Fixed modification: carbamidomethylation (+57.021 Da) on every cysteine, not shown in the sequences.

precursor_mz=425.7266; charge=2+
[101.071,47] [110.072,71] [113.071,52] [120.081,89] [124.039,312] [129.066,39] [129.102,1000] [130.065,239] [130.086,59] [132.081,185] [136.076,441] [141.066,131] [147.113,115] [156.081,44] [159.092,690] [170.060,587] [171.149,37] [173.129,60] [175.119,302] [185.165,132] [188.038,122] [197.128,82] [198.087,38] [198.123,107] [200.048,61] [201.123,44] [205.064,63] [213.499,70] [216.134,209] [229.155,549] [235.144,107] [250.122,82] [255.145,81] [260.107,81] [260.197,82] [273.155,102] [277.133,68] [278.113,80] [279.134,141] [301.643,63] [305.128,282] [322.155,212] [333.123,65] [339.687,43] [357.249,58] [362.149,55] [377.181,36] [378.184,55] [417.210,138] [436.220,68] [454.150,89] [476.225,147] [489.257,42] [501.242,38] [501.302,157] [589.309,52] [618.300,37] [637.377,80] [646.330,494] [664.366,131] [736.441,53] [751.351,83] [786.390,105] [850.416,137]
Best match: WYGSKPL
Match confidence: 0.55
Close rivals: none close
Fragment annotation:
[101.071,47] [unassigned] [110.072,71] [unassigned] [113.071,52] [unassigned] [120.081,89] [unassigned] [124.039,312] [unassigned] [129.066,39] [unassigned] [129.102,1000] [unassigned] [130.065,239] [unassigned] [130.086,59] [unassigned] [132.081,185] [unassigned] [136.076,441] [Y immonium] [141.066,131] [unassigned] [147.113,115] [unassigned] [156.081,44] [unassigned] [159.092,690] [W immonium] [170.060,587] [unassigned] [171.149,37] [unassigned] [173.129,60] [unassigned] [175.119,302] [unassigned] [185.165,132] [unassigned] [188.038,122] [unassigned] [197.128,82] [unassigned] [198.087,38] [unassigned] [198.123,107] [unassigned] [200.048,61] [unassigned] [201.123,44] [unassigned] [205.064,63] [unassigned] [213.499,70] [unassigned] [216.134,209] [unassigned] [229.155,549] [y2] [235.144,107] [unassigned] [250.122,82] [unassigned] [255.145,81] [internal-GSK-H2O] [260.107,81] [unassigned] [260.197,82] [unassigned] [273.155,102] [internal-GSK] [277.133,68] [unassigned] [278.113,80] [unassigned] [279.134,141] [unassigned] [301.643,63] [unassigned] [305.128,282] [unassigned] [322.155,212] [a2] [333.123,65] [unassigned] [339.687,43] [unassigned] [357.249,58] [y3] [362.149,55] [unassigned] [377.181,36] [unassigned] [378.184,55] [unassigned] [417.210,138] [prec-NH3²⁺] [436.220,68] [internal-YGSK] [454.150,89] [unassigned] [476.225,147] [unassigned] [489.257,42] [unassigned] [501.242,38] [unassigned] [501.302,157] [y5] [589.309,52] [unassigned] [618.300,37] [unassigned] [637.377,80] [unassigned] [646.330,494] [unassigned] [664.366,131] [y6] [736.441,53] [unassigned] [751.351,83] [unassigned] [786.390,105] [unassigned] [850.416,137] [unassigned]

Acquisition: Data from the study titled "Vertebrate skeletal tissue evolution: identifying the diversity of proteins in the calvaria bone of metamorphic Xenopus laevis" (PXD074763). The biological source of the sample is Xenopus laevis. Experimental condition: material: calvaria bone (frontoparietal); time: stage NF60 (metamorphic tadpole). Proteolytic enzyme: trypsin. Spectra were acquired on Q Exactive HF-X. Where isotope peaks gave a fragment's charge, it was converted to its singly charged m/z.